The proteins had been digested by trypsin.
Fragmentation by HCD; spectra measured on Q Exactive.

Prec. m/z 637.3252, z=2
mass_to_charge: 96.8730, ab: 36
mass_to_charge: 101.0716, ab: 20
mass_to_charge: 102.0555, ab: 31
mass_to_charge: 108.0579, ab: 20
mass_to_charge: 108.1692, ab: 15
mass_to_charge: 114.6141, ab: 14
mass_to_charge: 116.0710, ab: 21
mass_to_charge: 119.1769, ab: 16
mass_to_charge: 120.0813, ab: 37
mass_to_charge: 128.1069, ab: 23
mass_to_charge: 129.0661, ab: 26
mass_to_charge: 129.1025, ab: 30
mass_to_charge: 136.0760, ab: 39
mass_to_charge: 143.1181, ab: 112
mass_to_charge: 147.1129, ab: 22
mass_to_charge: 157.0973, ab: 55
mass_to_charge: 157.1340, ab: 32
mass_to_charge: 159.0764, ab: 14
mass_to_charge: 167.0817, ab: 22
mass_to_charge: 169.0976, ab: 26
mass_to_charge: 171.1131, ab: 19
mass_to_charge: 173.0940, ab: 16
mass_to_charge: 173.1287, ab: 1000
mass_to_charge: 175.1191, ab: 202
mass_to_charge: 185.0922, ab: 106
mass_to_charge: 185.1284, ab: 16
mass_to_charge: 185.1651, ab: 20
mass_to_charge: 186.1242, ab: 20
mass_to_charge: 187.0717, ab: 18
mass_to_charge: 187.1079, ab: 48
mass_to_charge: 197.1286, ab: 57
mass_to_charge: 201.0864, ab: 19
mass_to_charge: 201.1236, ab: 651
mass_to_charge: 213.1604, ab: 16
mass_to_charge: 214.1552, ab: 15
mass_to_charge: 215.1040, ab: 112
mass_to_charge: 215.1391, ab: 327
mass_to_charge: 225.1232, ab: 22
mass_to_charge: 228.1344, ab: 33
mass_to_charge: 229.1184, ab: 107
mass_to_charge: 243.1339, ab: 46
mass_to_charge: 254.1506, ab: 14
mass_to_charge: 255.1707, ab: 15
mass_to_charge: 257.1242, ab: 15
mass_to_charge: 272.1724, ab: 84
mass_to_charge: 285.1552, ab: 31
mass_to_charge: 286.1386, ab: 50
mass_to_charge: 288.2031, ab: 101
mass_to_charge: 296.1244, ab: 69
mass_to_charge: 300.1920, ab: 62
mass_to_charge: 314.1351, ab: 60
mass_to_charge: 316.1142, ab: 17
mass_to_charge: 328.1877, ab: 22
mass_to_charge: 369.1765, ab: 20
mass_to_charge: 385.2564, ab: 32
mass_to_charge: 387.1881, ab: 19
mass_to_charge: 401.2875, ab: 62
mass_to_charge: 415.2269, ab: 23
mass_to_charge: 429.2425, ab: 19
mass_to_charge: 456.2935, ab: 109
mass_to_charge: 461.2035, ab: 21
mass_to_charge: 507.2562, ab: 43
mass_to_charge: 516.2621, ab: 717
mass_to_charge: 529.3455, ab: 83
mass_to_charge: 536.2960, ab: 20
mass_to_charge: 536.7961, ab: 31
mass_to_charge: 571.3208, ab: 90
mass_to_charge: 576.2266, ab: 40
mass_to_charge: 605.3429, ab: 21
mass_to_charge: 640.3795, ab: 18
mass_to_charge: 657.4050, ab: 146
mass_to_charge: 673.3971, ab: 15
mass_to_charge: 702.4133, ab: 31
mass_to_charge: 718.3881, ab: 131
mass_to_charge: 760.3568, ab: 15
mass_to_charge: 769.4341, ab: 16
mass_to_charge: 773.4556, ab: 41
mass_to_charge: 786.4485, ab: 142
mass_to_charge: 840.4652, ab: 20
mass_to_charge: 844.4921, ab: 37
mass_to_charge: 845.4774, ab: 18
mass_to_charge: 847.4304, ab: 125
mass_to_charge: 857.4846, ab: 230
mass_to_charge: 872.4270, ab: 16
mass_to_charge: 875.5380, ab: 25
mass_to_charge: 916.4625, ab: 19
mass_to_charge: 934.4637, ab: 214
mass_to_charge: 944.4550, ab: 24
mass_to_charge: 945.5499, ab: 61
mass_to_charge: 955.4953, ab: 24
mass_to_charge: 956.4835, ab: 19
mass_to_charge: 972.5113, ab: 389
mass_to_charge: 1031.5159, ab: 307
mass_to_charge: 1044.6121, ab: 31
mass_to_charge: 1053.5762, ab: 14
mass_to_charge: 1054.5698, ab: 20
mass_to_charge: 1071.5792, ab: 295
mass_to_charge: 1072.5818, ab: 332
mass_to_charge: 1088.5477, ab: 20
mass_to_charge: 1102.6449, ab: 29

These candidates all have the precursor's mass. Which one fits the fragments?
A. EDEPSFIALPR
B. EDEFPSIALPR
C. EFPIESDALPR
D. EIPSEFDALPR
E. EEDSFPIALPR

D, EIPSEFDALPR.

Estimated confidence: very high
Explained peaks:
y1: 175.1191
y2: 272.1724
y3: 385.2564
y4: 456.2935
y5: 571.3208
y6: 718.3881
y7: 847.4304
y8: 934.4637
y9: 1031.5159
y9 2+: 516.2621
b2: 243.1339
y9-H2O 2+: 507.2562
b2-H2O: 225.1232
a1: 102.0555
a2: 215.1391
PSE-H2O internal: 296.1244
PSE internal: 314.1351
PSEF internal: 461.2035
PSEFD internal: 576.2266
Imm-F: 120.0813
Likely co-fragmented peptide: SIVDAEQQLLR, 2+, precursor 636.35. Ions: b2 201.1236, y2 288.2031, b3 300.1920, y3 401.2875, y4 529.3455, y5 657.4050, y6 786.4485, y7 857.4846, y8 972.5113, y9 1071.5792